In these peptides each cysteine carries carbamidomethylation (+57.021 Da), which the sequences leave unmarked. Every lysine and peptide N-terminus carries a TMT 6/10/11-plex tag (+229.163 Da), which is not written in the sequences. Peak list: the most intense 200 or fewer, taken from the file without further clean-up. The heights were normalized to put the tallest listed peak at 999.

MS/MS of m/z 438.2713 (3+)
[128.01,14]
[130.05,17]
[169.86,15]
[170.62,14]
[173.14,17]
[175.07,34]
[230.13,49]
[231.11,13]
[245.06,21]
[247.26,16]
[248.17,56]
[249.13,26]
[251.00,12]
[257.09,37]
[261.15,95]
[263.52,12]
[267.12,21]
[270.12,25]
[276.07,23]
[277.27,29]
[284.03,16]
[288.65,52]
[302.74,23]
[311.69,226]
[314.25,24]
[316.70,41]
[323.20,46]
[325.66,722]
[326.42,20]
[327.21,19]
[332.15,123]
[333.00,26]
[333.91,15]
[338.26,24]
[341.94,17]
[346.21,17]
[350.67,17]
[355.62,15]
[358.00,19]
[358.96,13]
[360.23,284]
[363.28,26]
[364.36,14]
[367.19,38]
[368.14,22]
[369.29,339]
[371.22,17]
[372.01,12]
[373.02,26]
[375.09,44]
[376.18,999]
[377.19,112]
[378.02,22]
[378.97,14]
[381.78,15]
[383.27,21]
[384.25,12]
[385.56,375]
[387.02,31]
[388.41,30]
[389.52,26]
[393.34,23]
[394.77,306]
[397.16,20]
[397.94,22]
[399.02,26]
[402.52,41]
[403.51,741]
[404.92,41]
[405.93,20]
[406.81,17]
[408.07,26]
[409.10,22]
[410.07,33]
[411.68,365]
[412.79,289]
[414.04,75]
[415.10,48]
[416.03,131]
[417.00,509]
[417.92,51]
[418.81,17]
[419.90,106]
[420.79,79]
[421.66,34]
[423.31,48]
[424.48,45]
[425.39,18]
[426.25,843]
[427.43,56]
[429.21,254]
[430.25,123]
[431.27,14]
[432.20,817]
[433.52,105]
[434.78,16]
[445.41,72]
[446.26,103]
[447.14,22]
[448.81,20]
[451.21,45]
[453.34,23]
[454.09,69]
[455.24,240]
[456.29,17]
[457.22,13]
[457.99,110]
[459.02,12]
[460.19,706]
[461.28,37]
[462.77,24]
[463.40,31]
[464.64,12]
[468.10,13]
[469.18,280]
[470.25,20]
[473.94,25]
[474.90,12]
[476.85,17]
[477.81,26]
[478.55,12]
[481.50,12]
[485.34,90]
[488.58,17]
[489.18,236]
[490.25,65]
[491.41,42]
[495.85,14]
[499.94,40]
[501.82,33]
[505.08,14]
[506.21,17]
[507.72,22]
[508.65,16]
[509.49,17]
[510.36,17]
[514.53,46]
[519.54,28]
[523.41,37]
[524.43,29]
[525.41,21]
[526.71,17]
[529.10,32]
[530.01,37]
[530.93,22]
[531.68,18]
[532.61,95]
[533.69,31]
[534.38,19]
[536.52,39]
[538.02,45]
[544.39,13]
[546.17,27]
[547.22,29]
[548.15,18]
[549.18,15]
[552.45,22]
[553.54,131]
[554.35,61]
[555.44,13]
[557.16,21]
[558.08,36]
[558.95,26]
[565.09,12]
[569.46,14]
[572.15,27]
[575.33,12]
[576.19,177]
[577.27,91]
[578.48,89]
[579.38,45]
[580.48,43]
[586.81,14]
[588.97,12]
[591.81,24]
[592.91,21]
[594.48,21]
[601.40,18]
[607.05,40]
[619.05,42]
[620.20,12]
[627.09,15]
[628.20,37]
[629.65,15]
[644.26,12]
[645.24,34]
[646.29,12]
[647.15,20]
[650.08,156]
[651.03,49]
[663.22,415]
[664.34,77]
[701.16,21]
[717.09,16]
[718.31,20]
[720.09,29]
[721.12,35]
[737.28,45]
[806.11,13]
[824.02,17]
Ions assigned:
y1+ +K	376.18
y2+ +L	489.18
y3+ +S	576.19
y4+ +S	663.22
y4++	332.15
b2+ +HS	454.09
b4+ +PV	650.08
b4++	325.66
b5+ +S	737.28
b5++	369.29
b7++ +SL	469.18
b5-H2O++	360.23
b6-H2O++	403.51
b7-H2O++	460.19
precursor-H2O+++	432.20
y1+ isotope	377.19
y2+ isotope	490.25
b4+ isotope	651.03
y4+ isotope	664.34
ID: HSPVSSLK, probability 98%
Modified residues: only the fixed ones
Molecular formula: C53[13C]8H103N13[15N]2O16
Error: +0.3 ppm
Share of listed intensity explained: 42%
Cleavages seen: 5 of 7
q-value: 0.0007
Protein match: Ankyrin-2 (Ank2, Q8C8R3)
Taxon: Mus musculus
Neutral mass: 1311.792 Da
Order not fixed by the main ion series: H1-S2, P3-V4

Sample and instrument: Species sampled: Mus musculus. Digest: trypsin. The technique used to fragment the peptides was CID. Fragment masses are of low resolution, good to about 0.5 m/z.